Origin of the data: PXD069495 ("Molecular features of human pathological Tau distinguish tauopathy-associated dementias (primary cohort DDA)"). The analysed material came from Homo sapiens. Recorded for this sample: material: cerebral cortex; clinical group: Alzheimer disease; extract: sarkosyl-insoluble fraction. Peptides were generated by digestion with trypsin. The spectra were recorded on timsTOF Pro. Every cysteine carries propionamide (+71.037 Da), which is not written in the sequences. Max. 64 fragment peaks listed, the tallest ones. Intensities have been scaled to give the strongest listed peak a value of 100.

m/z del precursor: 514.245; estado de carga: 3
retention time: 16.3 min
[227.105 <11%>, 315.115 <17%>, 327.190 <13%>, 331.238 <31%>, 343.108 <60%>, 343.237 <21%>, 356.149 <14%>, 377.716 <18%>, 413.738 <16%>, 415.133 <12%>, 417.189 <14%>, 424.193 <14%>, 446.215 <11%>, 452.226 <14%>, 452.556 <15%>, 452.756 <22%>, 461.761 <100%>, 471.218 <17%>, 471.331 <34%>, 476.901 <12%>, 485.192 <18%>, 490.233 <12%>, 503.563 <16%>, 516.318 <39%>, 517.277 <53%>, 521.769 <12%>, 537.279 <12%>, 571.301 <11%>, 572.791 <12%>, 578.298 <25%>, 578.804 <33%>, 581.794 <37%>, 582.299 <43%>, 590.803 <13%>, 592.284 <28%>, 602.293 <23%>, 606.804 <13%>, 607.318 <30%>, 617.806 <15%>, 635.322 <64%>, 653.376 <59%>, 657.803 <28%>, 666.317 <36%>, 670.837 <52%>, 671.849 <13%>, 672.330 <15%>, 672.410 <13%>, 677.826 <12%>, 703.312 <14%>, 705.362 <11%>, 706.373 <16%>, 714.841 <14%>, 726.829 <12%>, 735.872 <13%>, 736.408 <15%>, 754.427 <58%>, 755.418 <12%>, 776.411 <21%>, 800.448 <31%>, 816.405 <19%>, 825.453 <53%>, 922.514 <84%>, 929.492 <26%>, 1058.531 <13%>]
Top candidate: EGCEEPATHNALAK
Estimated probability: 99%
Molecular formula: C63H101N19O24S | Cleavages seen: 8 of 13 | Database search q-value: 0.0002
Ions assigned:
mz,ion
331.238,y3
516.318,y5
653.376,y6
327.190,y6(2+)
754.427,y7
377.716,y7(2+)
825.453,y8
922.514,y9
461.761,y9(2+)
590.803,y11(2+)
677.826,y12(2+)
736.408,y7-18
452.756,y9-18(2+)
517.277,y10-18(2+)
581.794,y11-18(2+)
582.299,y11-17(2+)
343.108,b3-18
227.105,EP internal
356.149,EEP internal
424.193,ATHN internal
592.284,PATHNA internal